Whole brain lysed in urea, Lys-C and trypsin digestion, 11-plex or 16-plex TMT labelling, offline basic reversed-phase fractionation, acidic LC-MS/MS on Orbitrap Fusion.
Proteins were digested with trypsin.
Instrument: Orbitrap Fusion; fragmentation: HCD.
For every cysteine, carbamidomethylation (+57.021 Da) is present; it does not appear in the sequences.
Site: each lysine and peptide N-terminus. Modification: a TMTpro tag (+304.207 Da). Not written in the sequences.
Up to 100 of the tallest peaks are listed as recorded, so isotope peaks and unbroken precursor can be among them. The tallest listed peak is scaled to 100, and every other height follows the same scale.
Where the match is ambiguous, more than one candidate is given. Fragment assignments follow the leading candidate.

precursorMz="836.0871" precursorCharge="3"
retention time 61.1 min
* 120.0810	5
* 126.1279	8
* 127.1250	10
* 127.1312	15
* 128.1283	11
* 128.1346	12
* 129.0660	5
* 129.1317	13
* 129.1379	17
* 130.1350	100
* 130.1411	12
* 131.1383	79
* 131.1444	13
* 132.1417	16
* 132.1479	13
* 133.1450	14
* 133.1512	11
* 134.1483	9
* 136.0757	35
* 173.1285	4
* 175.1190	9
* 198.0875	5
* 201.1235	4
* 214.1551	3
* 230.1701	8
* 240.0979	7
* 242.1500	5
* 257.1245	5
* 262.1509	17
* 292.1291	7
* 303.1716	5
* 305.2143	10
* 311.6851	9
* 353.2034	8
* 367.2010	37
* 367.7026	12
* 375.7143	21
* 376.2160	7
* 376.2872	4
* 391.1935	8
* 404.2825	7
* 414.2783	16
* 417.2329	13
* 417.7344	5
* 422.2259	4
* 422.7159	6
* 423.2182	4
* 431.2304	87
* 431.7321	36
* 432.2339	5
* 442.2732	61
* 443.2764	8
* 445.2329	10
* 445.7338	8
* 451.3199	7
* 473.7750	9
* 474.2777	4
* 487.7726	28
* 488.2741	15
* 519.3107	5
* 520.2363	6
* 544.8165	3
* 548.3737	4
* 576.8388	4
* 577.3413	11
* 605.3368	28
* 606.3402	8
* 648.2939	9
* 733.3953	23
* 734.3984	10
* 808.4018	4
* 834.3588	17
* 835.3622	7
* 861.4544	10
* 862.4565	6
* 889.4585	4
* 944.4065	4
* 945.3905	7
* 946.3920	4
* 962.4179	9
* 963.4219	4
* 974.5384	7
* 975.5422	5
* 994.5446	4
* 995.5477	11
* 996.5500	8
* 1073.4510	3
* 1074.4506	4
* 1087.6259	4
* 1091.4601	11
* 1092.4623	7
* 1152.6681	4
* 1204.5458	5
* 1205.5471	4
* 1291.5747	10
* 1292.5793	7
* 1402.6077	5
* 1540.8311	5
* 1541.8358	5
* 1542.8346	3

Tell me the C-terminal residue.
That is arginine (R).

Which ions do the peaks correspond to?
[(175.1190, "y1 +R"), (262.1509, "y2 +S"), (391.1935, "y3 +E"), (520.2363, "y4 +E"), (648.2939, "y5 +Q"), (834.3588, "y7 +GE"), (962.4179, "y8 +Q"), (1091.4601, "y9 +E"), (1204.5458, "y10 +L"), (1291.5747, "y11 +S"), (442.2732, "b1 +H"), (605.3368, "b2 +Y"), (303.1716, "b2++"), (733.3953, "b3 +Q"), (367.2010, "b3++"), (861.4544, "b4 +Q"), (431.2304, "b4++"), (974.5384, "b5 +L"), (487.7726, "b5++"), (1087.6259, "b6 +L"), (944.4065, "y8-H2O"), (945.3905, "y8-NH3"), (1073.4510, "y9-H2O"), (1402.6077, "y12-NH3"), (422.2259, "b4-H2O++"), (422.7159, "b4-NH3++"), (414.2783, "a1"), (577.3413, "a2"), (173.1285, "internal SL-CO"), (201.1235, "internal SL"), (214.1551, "internal QL-CO"), (242.1500, "internal QL"), (257.1245, "internal QQ"), (292.1291, "internal YQ"), (136.0757, "Y immonium"), (305.2143, "tag ion"), (126.1279, "reporter"), (127.1250, "reporter"), (127.1312, "reporter"), (128.1283, "reporter"), (128.1346, "reporter"), (129.1317, "reporter"), (129.1379, "reporter"), (130.1350, "reporter"), (130.1411, "reporter"), (131.1383, "reporter"), (131.1444, "reporter"), (132.1417, "reporter"), (132.1479, "reporter"), (133.1450, "reporter"), (133.1512, "reporter"), (134.1483, "reporter"), (367.7026, "b3++ isotope"), (423.2182, "b4-NH3++ isotope"), (431.7321, "b4++ isotope"), (432.2339, "b4++ 2nd isotope"), (443.2764, "b1 isotope"), (488.2741, "b5++ isotope"), (606.3402, "b2 isotope"), (734.3984, "b3 isotope"), (835.3622, "y7 isotope"), (862.4565, "b4 isotope"), (946.3920, "y8-NH3 isotope"), (963.4219, "y8 isotope"), (975.5422, "b5 isotope"), (1074.4506, "y9-H2O isotope"), (1092.4623, "y9 isotope"), (1205.5471, "y10 isotope"), (1292.5793, "y11 isotope")]

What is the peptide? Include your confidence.
HYQQLLQSLEQGEQEESR (99%)

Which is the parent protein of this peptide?
Plectin (Plec, P30427), residues 1104 to 1121; the same sequence is also encoded elsewhere (other genes: 1).